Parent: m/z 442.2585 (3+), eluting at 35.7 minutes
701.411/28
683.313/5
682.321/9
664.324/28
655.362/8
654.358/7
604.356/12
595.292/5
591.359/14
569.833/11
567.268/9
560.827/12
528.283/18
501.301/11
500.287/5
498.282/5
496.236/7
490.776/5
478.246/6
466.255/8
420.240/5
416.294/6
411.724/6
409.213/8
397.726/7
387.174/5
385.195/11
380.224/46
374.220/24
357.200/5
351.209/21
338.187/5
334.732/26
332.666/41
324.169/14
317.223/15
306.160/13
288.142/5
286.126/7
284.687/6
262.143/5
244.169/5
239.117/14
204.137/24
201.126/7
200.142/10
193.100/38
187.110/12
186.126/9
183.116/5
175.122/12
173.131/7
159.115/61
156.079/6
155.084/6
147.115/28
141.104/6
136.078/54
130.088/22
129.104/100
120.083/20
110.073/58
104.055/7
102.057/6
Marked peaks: 147.12 [y1], 204.14 [y2], 317.22 [y3], 159.12 [y3^2], 416.29 [y4], 604.36 [y6], 701.41 [y7], 351.21 [y7^2], 501.30 [y10^2], 569.83 [y11^2], 380.22 [y11^3], 187.11 [b2], 324.17 [b3], 129.10 [y1-H2O], 130.09 [y1-NH3], 186.13 [y2-H2O], 560.83 [y11-H2O^2], 306.16 [b3-H2O], 478.25 [b5-H2O], 286.13 [internal PGM], 288.14 [internal GMV], 338.19 [internal VHT], 385.20 [internal PGMV], 498.28 [internal PGMVI], 104.06 [imm M], 110.07 [imm H]
Possible peptides: {"SVHTAKPGMVIGK": "very high, 99%"}
Chemical formula: C58H101N17O16S
Theoretical neutral mass: 1323.7333 Da
Precursor error: +15.4 ppm
Measured neutral mass: 1323.754 Da
Order not shown by the fragments: S1-V2, T4-K6, G8-M9

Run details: The sample: material: bacterial cells; medium: meat simulation medium; time: exponential growth phase. The digest was prepared with trypsin. Fragmentation: HCD; instrument: Q Exactive HF-X.